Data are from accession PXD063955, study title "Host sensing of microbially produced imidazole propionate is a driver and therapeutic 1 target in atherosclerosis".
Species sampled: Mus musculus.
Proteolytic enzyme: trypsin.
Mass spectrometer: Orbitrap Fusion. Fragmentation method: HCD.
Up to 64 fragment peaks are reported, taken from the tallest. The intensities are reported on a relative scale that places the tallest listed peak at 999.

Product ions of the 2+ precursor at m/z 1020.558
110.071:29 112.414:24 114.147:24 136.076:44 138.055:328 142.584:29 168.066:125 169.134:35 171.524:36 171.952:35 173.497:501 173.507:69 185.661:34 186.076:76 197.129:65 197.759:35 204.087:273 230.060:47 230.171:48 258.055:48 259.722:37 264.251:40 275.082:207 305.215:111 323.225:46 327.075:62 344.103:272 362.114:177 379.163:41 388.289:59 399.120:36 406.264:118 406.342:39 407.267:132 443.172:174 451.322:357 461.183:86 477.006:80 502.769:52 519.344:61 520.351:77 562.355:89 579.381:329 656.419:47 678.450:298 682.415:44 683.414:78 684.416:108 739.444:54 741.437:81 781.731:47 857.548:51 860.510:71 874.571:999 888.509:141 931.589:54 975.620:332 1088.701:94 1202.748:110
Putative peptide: C(+57.02)NSVLTYNLTPVVQK(+304.21)
Confidence: 0.99
PTMs: carbamidomethylation on C1 and a TMTpro tag on K15
Molecular formula: C84[13C]7H151N21[15N]2O27S
Calculated monoisotopic mass: 2039.1046 Da
Share of listed intensity explained: 56%
Backbone bonds with an ion: 11 of 14
Protein match: Lysosome-associated membrane glycoprotein 2 (Lamp2, P17047)
Residues: 149-163
Species: Mus musculus
Measured neutral mass: 2039.101 Da
Order taken from the database: C1-N2, L5-T6, P11-V12
Labelled peaks: 874.571 [y5], 451.322 [y1], 975.620 [y6], 579.381 [y2], 678.450 [y3], 344.103 [b3-H2O], 275.082 [b2], 362.114 [b3], 443.172 [b4-H2O], 305.215 [cleaved tag], 1202.748 [y8], 1088.701 [y7], 562.355 [y2-NH3], 461.183 [b4], 683.414 [y9²⁺], 197.129 [internal PV], 857.548 [y5-NH3], 258.055 [b2-NH3], 136.076 [imm Y], 379.163 [internal TYN], 169.134 [internal PV-CO]